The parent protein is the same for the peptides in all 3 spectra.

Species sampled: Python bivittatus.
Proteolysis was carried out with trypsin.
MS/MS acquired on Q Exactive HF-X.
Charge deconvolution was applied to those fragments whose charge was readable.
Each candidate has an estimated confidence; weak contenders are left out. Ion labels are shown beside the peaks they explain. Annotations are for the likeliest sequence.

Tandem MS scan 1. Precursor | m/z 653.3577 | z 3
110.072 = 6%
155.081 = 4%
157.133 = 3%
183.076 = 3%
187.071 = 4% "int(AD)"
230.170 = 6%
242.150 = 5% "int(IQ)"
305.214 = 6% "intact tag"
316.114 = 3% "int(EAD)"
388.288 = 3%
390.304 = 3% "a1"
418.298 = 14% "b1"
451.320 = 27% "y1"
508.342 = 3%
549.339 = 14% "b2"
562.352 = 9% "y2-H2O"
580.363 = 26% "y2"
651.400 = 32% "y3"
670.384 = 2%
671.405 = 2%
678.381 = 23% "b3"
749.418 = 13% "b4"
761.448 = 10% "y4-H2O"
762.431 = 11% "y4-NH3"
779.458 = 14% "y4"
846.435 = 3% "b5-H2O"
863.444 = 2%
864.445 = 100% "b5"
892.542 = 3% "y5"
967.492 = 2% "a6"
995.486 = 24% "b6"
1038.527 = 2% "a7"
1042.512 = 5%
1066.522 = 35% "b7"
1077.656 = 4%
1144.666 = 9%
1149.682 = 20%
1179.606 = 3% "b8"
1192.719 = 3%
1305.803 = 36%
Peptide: [TMTpro]-LMEADMAIQAEK[TMTpro]
Confidence in the match: 99%

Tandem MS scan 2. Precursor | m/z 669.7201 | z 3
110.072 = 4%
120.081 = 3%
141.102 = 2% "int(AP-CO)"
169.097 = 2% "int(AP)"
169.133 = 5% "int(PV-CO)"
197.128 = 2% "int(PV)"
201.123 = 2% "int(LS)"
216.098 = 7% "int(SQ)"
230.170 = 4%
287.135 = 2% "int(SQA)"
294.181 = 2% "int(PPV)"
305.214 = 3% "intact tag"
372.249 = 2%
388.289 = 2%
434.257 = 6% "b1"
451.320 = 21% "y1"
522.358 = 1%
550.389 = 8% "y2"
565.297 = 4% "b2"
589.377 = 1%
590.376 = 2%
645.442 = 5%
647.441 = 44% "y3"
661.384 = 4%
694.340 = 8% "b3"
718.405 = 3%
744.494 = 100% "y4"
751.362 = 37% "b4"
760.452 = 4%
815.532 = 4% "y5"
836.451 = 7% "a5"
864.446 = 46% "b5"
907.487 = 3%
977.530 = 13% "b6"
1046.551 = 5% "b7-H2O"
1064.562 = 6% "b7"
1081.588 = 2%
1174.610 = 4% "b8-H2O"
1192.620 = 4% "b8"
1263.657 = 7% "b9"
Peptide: [TMTpro]-EMEGLLSQAPPVK[TMTpro]
Confidence in the match: 99%

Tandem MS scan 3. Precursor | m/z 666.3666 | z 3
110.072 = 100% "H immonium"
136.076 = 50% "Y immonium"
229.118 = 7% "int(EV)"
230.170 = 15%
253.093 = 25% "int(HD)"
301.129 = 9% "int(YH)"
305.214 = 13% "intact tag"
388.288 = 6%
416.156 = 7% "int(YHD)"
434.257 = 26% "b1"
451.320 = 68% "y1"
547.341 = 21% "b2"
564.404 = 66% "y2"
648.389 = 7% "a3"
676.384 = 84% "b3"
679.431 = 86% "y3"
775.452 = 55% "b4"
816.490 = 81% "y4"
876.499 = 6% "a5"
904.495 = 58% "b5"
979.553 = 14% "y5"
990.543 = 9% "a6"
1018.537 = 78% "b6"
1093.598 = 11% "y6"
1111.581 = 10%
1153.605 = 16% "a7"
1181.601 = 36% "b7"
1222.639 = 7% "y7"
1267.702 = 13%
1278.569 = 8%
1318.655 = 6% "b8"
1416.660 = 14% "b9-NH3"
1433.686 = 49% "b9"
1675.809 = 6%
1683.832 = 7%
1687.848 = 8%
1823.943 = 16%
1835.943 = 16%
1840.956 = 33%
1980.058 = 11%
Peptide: [TMTpro]-ELEVENYHDIK[TMTpro]
Confidence in the match: 99%

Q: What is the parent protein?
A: Spectrin beta chain, erythrocytic-like (LOC103067093, A0A9F2WA83).